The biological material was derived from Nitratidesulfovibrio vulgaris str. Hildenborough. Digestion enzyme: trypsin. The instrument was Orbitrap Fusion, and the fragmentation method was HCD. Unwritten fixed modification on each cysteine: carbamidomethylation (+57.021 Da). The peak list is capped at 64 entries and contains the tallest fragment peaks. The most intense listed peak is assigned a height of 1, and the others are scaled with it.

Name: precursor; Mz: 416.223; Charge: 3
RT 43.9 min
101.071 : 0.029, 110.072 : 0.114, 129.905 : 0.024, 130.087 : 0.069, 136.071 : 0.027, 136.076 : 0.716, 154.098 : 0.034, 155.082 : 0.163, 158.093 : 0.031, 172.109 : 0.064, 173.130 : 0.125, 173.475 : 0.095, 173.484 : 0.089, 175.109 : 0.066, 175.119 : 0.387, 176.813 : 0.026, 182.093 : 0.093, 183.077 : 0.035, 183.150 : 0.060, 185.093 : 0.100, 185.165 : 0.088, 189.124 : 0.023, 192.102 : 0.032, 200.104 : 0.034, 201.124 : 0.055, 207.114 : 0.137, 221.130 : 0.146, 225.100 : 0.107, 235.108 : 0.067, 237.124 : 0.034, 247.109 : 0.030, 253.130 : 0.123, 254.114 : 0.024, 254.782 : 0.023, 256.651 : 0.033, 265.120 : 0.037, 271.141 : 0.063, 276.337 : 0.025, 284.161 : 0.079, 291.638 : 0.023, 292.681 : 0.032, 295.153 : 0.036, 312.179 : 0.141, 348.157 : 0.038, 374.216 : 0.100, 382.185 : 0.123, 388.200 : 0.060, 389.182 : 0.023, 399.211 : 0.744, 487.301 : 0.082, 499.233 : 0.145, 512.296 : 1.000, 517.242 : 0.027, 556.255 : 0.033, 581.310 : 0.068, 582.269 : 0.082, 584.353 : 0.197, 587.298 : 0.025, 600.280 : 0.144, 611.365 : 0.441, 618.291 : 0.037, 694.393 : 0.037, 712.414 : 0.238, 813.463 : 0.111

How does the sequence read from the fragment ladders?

The precursor ion at m/z 416.223 carries charge 3+, so its neutral mass is 1245.647 Da.

y series (read from the C-terminus; start 19.018, water plus a proton):
y1 175.119: +156.101 = R
y2 312.179: +137.060 = H
y3 399.211: +87.032 = S
y4 512.296: +113.085 = L/I
y5 611.365: +99.069 = V
y6 712.414: +101.049 = T
y7 813.463: +101.049 = T
Last y ion to whole peptide (MH+): 433.19 = an unresolved gap

b series from the N-terminal end, starting value H+ (1.007):
b2 200.104: +199.097 = a gap that fits A + Q (order open)
b3 271.141: +71.037 = A

The complement of y 813.463 lies 163.06 from b 271.141: Y

These steps get as far as {199.097}AYTTVLSHR, leaving the gaps open. L stands for leucine or isoleucine, which have the same mass.

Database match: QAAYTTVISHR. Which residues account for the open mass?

199.097 = QA (calculated 199.096)
The peptide's calculated mass is 1245.647 Da.

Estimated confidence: firm
Ions assigned: 175.119 (y1), 312.179 (y2), 399.211 (y3), 512.296 (y4), 256.651 (y4²⁺), 611.365 (y5), 712.414 (y6), 813.463 (y7), 200.104 (b2), 271.141 (b3), 158.093 (y1-NH3), 295.153 (y2-NH3), 382.185 (y3-NH3), 182.093 (b2-H2O), 183.077 (b2-NH3), 253.130 (b3-H2O), 254.114 (b3-NH3), 517.242 (b5-H2O), 618.291 (b6-H2O), 101.071 (a1), 172.109 (a2), 173.130 (int TV-CO), 201.124 (int TV), 207.114 (int AY-CO), 225.100 (int SH), 235.108 (int AY), 237.124 (int YT-CO), 247.109 (int YT-H2O), 265.120 (int YT), 110.072 (imm(H)), 136.076 (imm(Y))